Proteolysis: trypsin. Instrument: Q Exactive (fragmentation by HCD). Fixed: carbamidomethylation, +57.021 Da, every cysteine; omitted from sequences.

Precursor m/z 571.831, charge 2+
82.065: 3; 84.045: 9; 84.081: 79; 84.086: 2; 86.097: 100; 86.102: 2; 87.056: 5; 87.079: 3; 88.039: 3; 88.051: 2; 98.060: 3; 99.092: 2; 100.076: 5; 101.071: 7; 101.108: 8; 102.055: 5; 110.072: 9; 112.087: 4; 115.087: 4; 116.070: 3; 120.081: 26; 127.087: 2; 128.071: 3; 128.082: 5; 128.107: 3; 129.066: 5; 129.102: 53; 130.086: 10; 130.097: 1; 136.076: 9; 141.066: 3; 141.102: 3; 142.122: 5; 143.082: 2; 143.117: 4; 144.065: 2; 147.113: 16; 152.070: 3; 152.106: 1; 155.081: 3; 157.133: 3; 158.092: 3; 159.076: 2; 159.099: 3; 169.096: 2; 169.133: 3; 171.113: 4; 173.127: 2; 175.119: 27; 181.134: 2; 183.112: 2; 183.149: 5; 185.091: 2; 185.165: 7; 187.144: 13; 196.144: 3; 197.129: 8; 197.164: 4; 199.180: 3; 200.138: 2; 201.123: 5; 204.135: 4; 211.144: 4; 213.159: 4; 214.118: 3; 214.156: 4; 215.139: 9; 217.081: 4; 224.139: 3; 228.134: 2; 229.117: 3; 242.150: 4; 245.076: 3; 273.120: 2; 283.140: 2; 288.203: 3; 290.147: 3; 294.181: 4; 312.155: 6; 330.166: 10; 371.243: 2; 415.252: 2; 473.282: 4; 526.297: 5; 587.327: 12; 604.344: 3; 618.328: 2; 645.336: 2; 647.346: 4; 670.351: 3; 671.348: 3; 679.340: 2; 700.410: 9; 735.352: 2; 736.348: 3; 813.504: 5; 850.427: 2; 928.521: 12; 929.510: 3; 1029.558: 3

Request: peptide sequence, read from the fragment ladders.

Precursor m/z 571.831 at 2+ works out to 1141.647 Da neutral mass.

y ladder (C-terminus first), start = water + proton (19.018):
y1 175.119: +156.101 = R
y2 288.203: +113.084 = L/I
y4 473.282: +185.079 = possibly A + N, or G + Q
y5 587.327: +114.045 = N
y6 700.410: +113.083 = L/I
y8 928.521: +228.111 = possibly D + L/I, or E + V, or M + P
MH+ minus the last y ion: 214.13 = possibly L/I + T

b ions, from the N-terminus, starting at a proton (1.007):
b2 215.139: +214.132 = possibly L/I + T
b3 330.166: +115.027 = D

The complement of y 700.410 lies 113.09 from b 330.166: L/I

From these steps alone: <gap 214.132>DLLN<gap 185.079>LR. Any L could be I.

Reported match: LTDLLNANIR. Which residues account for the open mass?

LT weighs 214.132, for the gap of 214.132.
AN weighs 185.080, for the gap of 185.079.
Its calculated mass is 1141.646 Da, and the precursor gives 1141.647.

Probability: 0.99
Fragment ions: 86.097 -> L/I immonium, 87.056 -> N immonium, 88.039 -> D immonium, 112.087 -> R-NH3 immonium, 158.092 -> y_1-NH3+, 175.119 -> y_1+, 187.144 -> a_2+, 197.129 -> b_2-H2O+, 215.139 -> b_2+, 288.203 -> y_2+, 312.155 -> b_3-H2O+, 330.166 -> b_3+, 473.282 -> y_4+, 587.327 -> y_5+, 700.410 -> y_6+, 928.521 -> y_8+